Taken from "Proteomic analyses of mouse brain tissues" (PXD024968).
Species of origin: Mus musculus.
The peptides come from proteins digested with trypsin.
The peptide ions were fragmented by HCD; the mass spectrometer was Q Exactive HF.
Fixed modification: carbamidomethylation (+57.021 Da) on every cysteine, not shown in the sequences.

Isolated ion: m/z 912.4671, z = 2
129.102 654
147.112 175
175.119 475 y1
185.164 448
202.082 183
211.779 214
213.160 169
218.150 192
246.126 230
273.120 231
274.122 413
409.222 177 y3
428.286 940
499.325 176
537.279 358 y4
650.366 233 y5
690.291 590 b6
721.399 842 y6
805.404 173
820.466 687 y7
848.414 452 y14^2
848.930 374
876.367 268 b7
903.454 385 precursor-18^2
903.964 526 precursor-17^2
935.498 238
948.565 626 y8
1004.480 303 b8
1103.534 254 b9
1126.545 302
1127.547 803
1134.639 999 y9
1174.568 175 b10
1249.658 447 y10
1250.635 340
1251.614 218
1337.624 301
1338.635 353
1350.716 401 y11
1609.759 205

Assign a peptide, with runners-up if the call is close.
1) KSEETDWKVAIQSFR: secure